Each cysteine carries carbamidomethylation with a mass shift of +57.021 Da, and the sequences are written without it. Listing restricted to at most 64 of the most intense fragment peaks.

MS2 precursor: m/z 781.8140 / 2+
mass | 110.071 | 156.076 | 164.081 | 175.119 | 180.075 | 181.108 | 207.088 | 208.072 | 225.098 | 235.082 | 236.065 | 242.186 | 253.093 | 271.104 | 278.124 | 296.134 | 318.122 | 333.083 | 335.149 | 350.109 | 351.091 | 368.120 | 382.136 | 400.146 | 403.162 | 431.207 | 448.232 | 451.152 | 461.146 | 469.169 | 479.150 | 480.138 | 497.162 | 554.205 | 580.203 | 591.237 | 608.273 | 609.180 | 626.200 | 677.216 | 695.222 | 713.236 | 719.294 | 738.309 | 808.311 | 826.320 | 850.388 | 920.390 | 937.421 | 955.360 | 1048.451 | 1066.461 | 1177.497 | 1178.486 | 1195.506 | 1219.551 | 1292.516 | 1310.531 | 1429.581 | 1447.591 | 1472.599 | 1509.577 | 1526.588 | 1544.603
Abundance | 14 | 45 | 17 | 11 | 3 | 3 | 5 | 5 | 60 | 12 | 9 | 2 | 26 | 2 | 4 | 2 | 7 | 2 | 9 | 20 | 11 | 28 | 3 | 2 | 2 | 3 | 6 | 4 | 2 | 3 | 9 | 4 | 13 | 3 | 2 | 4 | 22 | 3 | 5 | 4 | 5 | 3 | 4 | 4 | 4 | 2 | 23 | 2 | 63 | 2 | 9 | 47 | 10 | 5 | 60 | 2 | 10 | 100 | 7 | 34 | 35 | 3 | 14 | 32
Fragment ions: Imm-H (110.071); y1 (175.119); a2 (225.098); b2-H2O (235.082); b2 (253.093); y2-NH3 (318.122); y2 (335.149); b3-H2O (350.109); b3 (368.120); internal HDE (382.136); internal LEC (403.162); y3-NH3 (431.207); y3 (448.232); a4 (469.169); b4-H2O (479.150); b4 (497.162); y4-NH3 (591.237); b5 (626.200); b6-H2O (695.222); b6 (713.236); y5-H2O (719.294); b7-H2O (808.311); b7 (826.320); y6 (850.388); y7-NH3 (920.390); y7 (937.421); b8 (955.360); y8-H2O (1048.451); y8 (1066.461); y9-H2O (1177.497); y9-NH3 (1178.486); y9 (1195.506); y10-H2O (1292.516); y10 (1310.531); y11-H2O (1429.581); y11 (1447.591)
Possible sequences:
#1 DHDEESLECLCR (99%)
PTMs: only the fixed ones; Molecular formula: C60H95N19O26S2; Calculated monoisotopic mass: 1561.6137 Da; Precursor mass error: -0.2 ppm; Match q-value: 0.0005; Precursor neutral mass: 1561.613 Da

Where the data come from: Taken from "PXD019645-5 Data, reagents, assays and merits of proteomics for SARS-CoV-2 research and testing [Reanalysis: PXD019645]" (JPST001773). Proteins were proteolysed with trypsin. The measurements were made on Orbitrap Fusion Lumos.